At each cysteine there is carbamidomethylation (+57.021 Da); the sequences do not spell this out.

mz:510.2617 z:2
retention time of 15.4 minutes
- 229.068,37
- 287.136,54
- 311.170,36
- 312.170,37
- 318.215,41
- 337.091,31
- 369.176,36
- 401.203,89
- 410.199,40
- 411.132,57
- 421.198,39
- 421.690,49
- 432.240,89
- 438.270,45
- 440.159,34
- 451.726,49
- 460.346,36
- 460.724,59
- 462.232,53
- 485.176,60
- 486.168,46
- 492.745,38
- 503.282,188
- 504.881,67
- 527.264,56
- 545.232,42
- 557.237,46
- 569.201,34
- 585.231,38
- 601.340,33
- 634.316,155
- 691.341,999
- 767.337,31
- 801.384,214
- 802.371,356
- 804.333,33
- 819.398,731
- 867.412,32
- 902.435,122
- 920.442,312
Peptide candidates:
1. VTQGMADVAK (99%)
PTMs: none; Chemical formula: C42H74N12O15S; Monoisotopic mass: 1018.5117 Da; Share of listed intensity explained: 76%; Bonds covered: 7 of 9; From protein: Tapemeasure protein (22, Q9B099); Location: 194-203; Species: Mycobacterium phage; Precursor neutral mass: 1018.509 Da; Residues whose order the peaks leave open: D7-V8, A9-K10
What each peak is: {"432.240": "y4", "503.282": "y5", "634.316": "y6", "691.341": "y7", "819.398": "y8", "410.199": "y8++", "920.442": "y9", "460.724": "y9++", "802.371": "b8", "801.384": "y8-H2O", "401.203": "y8-H2O++", "902.435": "y9-H2O", "451.726": "y9-H2O++", "311.170": "b3-H2O", "369.176": "b4-NH3"}

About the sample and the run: organism=Mycobacterium phage Bxb1. Sample details: material: purified phage particles; extract: SDS lysate, S-trap tryptic digest. Proteins were subjected to digestion with trypsin. The spectra were recorded on timsTOF Pro 2.